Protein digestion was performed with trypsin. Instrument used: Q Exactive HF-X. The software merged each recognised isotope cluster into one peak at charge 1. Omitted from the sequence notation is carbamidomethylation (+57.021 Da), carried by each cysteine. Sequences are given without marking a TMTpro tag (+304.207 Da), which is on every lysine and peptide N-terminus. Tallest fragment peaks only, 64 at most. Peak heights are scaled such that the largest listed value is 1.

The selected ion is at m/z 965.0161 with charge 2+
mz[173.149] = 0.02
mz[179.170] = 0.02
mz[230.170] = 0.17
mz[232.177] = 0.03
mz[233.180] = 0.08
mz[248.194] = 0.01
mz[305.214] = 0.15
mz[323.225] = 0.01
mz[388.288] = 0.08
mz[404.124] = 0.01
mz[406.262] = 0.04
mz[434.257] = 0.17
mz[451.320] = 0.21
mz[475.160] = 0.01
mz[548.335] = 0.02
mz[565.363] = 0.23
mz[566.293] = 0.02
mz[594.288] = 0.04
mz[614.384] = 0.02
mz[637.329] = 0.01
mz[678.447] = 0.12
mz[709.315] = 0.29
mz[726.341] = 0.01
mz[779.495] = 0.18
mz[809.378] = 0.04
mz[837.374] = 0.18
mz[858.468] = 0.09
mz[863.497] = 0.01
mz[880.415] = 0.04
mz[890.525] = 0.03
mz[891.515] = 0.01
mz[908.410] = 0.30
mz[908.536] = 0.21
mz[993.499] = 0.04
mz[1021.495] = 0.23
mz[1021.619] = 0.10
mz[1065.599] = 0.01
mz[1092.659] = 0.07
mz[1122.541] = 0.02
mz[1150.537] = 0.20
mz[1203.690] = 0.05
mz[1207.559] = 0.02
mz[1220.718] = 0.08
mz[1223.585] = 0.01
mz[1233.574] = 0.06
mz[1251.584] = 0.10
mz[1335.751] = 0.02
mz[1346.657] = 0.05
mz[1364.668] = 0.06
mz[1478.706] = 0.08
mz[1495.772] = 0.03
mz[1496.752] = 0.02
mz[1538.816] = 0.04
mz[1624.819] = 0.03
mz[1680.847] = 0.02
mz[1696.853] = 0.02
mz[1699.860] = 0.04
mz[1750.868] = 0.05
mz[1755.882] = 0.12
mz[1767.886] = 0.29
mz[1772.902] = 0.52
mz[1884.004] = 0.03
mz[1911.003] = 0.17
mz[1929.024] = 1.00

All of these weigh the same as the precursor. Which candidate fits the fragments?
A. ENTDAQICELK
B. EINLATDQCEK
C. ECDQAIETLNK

Candidate C. b and y ions matched to peaks: 4 for A, 4 for B and 20 for C.

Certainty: 99%
Peak annotations: 451.320 y1, 565.363 y2, 678.447 y3, 779.495 y4, 908.536 y5, 1021.619 y6, 1092.659 y7, 1220.718 y8, 1335.751 y9, 1495.772 y10, 434.257 b1, 594.288 b2, 709.315 b3, 837.374 b4, 908.410 b5, 1021.495 b6, 1150.537 b7, 1251.584 b8, 1364.668 b9, 1478.706 b10, 548.335 y2-NH3, 890.525 y5-H2O, 891.515 y5-NH3, 1203.690 y8-NH3, 1233.574 b8-H2O, 1346.657 b9-H2O, 406.262 a1, 566.293 a2, 809.378 a4, 880.415 a5, 993.499 a6, 1122.541 a7, 1223.585 a8, 1929.024 precursor, 404.124 internal CDQ, 475.160 internal CDQA, 305.214 whole tag